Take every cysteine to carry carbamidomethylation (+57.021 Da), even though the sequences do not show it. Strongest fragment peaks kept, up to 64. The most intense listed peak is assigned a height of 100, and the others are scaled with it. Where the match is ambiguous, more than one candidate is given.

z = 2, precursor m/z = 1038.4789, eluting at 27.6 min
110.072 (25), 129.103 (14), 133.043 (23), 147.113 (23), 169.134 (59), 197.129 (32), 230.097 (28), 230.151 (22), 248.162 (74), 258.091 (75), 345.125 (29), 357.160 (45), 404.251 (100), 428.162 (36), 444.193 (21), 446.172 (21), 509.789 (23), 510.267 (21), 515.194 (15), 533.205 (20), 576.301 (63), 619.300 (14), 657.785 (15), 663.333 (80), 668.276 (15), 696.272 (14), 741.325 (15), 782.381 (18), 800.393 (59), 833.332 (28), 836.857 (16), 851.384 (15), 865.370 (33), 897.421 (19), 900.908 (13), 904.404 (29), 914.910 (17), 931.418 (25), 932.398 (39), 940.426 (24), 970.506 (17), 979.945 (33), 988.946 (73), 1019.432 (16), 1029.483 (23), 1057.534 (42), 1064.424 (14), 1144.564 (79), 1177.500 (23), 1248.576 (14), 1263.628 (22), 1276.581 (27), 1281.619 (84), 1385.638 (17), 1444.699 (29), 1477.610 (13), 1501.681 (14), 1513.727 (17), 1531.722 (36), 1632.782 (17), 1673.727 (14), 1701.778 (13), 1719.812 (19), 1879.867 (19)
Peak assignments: 110.07 = imm. H, 129.10 = y1-H2O, 133.04 = imm. C(cam), 147.11 = y1, 169.13 = a2, 197.13 = b2, 230.10 = int. PC-CO, 230.15 = y2-H2O, 248.16 = y2, 258.09 = int. PC, 345.13 = int. PCS, 357.16 = b3, 404.25 = y4, 444.19 = b4, 446.17 = int. PCST, 533.21 = int. PCSTS, 576.30 = y6, 663.33 = y7, 696.27 = int. PCSTSY, 782.38 = y8-H2O, 800.39 = y8, 836.86 = b16++, 865.37 = b17++, 904.40 = a8, 914.91 = b18++, 931.42 = y18-H2O++, 932.40 = b8, 940.43 = y18++, 970.51 = y10, 979.95 = y19-H2O++, 988.95 = y19++, 1019.43 = b9, 1029.48 = precursor-H2O++, 1057.53 = y11, 1144.56 = y12, 1248.58 = a12, 1276.58 = b12, 1281.62 = y13, 1444.70 = y14, 1531.72 = y15, 1632.78 = y16, 1701.78 = y17-H2O, 1719.81 = y17
Proposed peptide: VPCSTSYHSSGLHSGDGVTK
Confidence in the match: firm
Alternatives: n/a
Modifications: only the fixed ones | Error: +2.6 ppm | Matched intensity: 80% | Bonds covered: 17 of 19 | Protein match: Phosphatase and actin regulator 1 (PHACTR1, Q9C0D0) | Measured neutral mass: 2074.943 Da | Residues the ladder does not order: G11-L12, G15-D16

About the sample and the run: Organism of origin: Homo sapiens. Recorded for this sample: clinical group: histologically normal; time: adult; material: frontal cortex; extract: basic reversed-phase peptide fractionation; method: basic reversed-phase fractionation, LTQ Orbitrap Elite; fraction: 23. Peptides were generated by digestion with trypsin. For these spectra the fragmentation method was HCD.